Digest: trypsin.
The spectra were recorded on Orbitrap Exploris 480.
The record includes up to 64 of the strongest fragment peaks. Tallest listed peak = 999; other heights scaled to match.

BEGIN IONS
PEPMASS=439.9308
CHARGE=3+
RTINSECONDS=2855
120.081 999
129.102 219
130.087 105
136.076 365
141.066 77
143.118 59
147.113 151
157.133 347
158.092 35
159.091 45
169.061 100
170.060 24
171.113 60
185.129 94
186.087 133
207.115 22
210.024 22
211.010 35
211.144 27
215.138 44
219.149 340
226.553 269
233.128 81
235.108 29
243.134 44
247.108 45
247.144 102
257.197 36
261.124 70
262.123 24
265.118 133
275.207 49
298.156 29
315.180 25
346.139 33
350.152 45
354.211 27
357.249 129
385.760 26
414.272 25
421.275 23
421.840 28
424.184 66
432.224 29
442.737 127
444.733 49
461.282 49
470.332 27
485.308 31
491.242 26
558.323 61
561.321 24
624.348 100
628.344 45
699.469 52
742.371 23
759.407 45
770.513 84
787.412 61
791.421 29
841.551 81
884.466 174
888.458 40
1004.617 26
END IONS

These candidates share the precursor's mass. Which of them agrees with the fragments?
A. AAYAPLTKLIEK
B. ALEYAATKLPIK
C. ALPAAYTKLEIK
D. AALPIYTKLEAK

(B)
Matched b and y fragment ions: 1 for A, 10 for B, 2 for C and 1 for D.

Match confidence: confident
Peak labels: 147.113 y1 +K, 357.249 y3 +PI, 470.332 y4 +L, 699.469 y6 +TK, 770.513 y7 +A, 385.760 y7^2, 841.551 y8 +A, 421.275 y8^2, 1004.617 y9 +Y, 185.129 b2 +AL, 129.102 y1-H2O, 130.087 y1-NH3, 558.323 y10-H2O^2, 157.133 a2, 414.272 internal ATKL, 136.076 imm Y